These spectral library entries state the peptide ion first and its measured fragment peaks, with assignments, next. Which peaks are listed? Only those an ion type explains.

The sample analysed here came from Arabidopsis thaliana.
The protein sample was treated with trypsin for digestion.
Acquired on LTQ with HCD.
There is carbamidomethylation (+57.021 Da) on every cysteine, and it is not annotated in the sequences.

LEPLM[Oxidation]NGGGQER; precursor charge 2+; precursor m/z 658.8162
101.071 6 Imm-Q
175.119 23 y1
215.139 31 a2
243.133 21 b2
358.179 13 int. PLM[Oxidation]
432.684 5 y8^2
472.222 4 int. PLM[Oxidation]N
489.227 8 y9^2
505.754 25 y10-CH4SO^2
529.242 9 y5-NH3
537.753 100 y10^2
546.265 5 y5
603.284 13 y6
717.324 21 y7
800.361 11 y8-CH4SO
864.360 20 y8
913.442 4 y9-CH4SO
977.440 9 y9
1010.498 10 y10-CH4SO
1074.496 15 y10
Conf.: 0.99

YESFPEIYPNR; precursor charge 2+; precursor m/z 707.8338
120.081 44 Imm-F
136.075 100 Imm-Y
175.119 27 y1
265.118 52 a2
293.112 64 b2
362.134 38 b3-H2O
380.144 36 b3
386.213 23 y3
444.731 23 y7^2
549.278 19 y4
662.364 18 y5
888.455 95 y7
1122.558 28 y9
Conf.: 0.99

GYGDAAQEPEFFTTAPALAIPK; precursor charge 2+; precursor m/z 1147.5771
101.071 24 Imm-Q
129.102 11 y1-H2O
136.076 12 Imm-Y
147.113 11 y1
221.092 8 b2
226.155 14 y2-H2O
244.165 100 y2
258.108 19 int. DAA
282.180 12 int. PAL
315.129 13 int. GDAA
336.118 9 int. YGD
353.218 24 int. APAL
357.249 16 y3
374.170 9 int. PEF
393.140 12 b4
428.286 12 y4
436.183 8 a5
446.168 11 b5-H2O
464.177 15 b5
466.302 18 int. PALAI
507.222 10 a6
517.203 10 b6-H2O
535.211 16 b6
646.247 12 b7-NH3
663.271 13 b7
709.460 39 y7
774.302 14 b8-H2O
780.498 10 y8
792.314 26 b8
1502.827 55 y14
1631.869 9 y15
Conf.: 0.99